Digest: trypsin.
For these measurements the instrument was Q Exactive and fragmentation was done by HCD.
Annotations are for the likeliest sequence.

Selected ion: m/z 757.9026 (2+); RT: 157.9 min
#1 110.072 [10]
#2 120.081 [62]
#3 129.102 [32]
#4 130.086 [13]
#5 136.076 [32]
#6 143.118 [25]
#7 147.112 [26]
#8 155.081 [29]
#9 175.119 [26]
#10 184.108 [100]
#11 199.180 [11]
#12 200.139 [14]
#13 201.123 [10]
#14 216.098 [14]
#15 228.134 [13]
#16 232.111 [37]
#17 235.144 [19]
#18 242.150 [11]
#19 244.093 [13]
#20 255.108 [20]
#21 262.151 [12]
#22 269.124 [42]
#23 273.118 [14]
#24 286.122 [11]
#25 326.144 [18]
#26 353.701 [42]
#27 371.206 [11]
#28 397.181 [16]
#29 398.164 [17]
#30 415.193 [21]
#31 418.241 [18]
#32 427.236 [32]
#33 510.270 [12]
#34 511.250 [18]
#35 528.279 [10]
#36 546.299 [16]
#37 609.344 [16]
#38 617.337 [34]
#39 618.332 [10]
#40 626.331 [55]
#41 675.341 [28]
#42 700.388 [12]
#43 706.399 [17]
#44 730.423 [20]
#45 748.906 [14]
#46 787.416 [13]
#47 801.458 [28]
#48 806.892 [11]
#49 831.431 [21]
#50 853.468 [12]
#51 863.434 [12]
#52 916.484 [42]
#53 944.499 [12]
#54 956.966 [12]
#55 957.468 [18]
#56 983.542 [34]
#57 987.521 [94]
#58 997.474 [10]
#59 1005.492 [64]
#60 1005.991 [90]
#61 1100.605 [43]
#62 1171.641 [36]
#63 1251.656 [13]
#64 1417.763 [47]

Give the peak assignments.
175.119 (y1); 255.108 (b3-H2O); 262.151 (y2); 273.118 (b3); 326.144 (b4-H2O); 397.181 (b5-H2O); 398.164 (b5-NH3); 415.193 (b5); 418.241 (y4); 510.270 (b6-H2O); 511.250 (b6-NH3); 528.279 (b6); 546.299 (y5); 617.337 (y6); 730.423 (y7); 801.458 (y8); 916.484 (y9); 987.521 (y10); 1100.605 (y11); 1171.641 (y12)

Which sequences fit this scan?
GNTAAIADALAQGVSR (prob. 99%)